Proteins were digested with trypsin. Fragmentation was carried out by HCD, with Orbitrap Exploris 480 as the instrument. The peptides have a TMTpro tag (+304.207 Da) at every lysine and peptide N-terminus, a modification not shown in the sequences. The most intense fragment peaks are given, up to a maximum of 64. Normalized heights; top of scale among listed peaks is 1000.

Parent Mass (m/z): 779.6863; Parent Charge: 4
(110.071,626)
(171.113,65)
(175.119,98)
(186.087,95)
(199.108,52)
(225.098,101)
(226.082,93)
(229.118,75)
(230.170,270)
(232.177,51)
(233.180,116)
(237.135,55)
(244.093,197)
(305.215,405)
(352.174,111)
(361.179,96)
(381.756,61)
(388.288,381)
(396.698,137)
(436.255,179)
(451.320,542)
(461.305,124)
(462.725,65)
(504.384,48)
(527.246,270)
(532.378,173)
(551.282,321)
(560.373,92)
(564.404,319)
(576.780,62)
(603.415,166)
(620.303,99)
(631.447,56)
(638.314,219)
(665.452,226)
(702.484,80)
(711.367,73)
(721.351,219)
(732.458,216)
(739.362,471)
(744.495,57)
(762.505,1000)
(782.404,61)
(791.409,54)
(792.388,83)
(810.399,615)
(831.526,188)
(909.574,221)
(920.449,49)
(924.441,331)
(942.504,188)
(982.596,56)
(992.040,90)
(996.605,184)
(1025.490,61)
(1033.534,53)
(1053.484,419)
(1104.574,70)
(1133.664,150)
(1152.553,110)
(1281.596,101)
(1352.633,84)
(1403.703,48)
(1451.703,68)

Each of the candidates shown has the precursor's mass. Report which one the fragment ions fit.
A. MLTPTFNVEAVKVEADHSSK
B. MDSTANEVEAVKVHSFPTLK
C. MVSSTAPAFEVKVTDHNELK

(B)
Matches (b and y ions) = 2 for A, 22 for B and 3 for C.

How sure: 0.99
Peak labels: [(451.320, "y1"), (564.404, "y2"), (665.452, "y3"), (762.505, "y4"), (381.756, "y4²⁺"), (909.574, "y5"), (996.605, "y6"), (1133.664, "y7"), (982.596, "y12²⁺"), (436.255, "b1"), (551.282, "b2"), (638.314, "b3"), (739.362, "b4"), (810.399, "b5"), (924.441, "b6"), (1053.484, "b7"), (1152.553, "b8"), (1281.596, "b9"), (1352.633, "b10"), (1451.703, "b11"), (942.504, "b12²⁺"), (992.040, "b13²⁺"), (744.495, "y4-H2O"), (620.303, "b3-H2O"), (721.351, "b4-H2O"), (792.388, "b5-H2O"), (711.367, "a4"), (782.404, "a5"), (1025.490, "a7"), (171.113, "int(AV)"), (186.087, "int(AN)"), (199.108, "int(PT)"), (225.098, "int(HS)"), (226.082, "int(NE-H2O)"), (229.118, "int(EV)"), (237.135, "int(VH)"), (244.093, "int(NE)"), (504.384, "int(VK-CO)"), (532.378, "int(VK)"), (603.415, "int(AVK)"), (631.447, "int(VKV)"), (702.484, "int(AVKV)"), (732.458, "int(EAVK)"), (110.071, "imm(H)"), (305.215, "intact tag")]